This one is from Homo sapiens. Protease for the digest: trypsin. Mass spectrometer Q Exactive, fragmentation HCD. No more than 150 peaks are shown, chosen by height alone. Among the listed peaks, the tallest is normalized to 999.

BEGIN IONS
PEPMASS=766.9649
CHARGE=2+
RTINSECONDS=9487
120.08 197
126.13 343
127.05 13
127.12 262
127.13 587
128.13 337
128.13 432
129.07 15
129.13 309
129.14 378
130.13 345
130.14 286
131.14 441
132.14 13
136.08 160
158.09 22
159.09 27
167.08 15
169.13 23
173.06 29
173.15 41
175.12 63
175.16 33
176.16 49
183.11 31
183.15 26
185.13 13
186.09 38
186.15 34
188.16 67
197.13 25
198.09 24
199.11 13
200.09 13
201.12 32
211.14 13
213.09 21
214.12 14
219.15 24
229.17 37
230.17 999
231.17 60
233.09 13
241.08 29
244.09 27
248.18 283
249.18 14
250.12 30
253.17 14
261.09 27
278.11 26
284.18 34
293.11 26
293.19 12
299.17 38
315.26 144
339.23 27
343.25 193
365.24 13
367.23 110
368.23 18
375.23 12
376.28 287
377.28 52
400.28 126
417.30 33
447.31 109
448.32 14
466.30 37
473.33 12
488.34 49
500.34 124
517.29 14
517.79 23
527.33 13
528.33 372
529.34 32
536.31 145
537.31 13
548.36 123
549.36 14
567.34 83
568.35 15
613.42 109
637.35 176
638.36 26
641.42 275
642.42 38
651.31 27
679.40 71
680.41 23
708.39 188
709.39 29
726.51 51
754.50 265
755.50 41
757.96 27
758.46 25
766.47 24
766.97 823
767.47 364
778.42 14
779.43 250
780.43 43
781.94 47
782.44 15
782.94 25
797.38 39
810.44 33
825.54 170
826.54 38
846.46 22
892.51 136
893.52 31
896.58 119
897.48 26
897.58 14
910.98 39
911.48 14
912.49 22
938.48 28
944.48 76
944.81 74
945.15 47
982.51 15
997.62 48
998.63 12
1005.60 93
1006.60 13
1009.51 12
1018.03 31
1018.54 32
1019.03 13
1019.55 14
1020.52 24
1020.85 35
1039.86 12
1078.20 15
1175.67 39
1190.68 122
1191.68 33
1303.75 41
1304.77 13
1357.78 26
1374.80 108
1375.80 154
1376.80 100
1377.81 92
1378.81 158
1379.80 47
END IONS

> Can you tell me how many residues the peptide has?
Number of residues: 10.

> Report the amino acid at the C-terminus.
K, that is, lysine.

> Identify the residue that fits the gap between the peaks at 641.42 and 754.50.
The spacing comes out at 113.08. That corresponds to leucine or isoleucine (L/I), residue mass 113.08.

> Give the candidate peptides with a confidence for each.
(tmt)-LGQLLAATC(cam)K(tmt) (confidence 0.99)

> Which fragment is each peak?
* 230.17 = intact tag
* 766.97 = prec++
* 127.13 = reporter ion
* 131.14 = reporter ion
* 128.13 = reporter ion
* 129.14 = reporter ion
* 528.33 = b3
* 767.47 = prec++ isotope
* 130.13 = reporter ion
* 126.13 = reporter ion
* 128.13 = reporter ion
* 129.13 = reporter ion
* 376.28 = y1
* 130.14 = reporter ion
* 641.42 = b4
* 754.50 = b5
* 127.12 = reporter ion
* 779.43 = y5
* 343.25 = b1
* 708.39 = y4
* 637.35 = y3
* 825.54 = b6
* 536.31 = y2
* 315.26 = a1
* 892.51 = y6
* 400.28 = b2
* 500.34 = a3
* 1190.68 = y9
* 896.58 = b7
* 613.42 = a4
* 1005.60 = y7
* 231.17 = intact tag isotope
* 377.28 = y1 isotope
* 726.51 = a5
* 997.62 = b8
* 780.43 = y5 isotope
* 755.50 = b5 isotope
* 186.09 = int GQ
* 299.17 = int GQL
* 826.54 = b6 isotope
* 642.42 = b4 isotope
* 1191.68 = y9 isotope
* 529.34 = b3 isotope
* 893.52 = y6 isotope
* 709.39 = y4 isotope
* 757.96 = prec-H2O++
* 638.36 = y3 isotope
* 758.46 = prec-H2O++ isotope
* 158.09 = int GQ-CO
* 897.58 = b7 isotope
* 1006.60 = y7 isotope
* 537.31 = y2 isotope
* 185.13 = int LA
* 132.14 = reporter ion isotope
* 998.63 = b8 isotope

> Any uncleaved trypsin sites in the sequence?
Zero missed sites.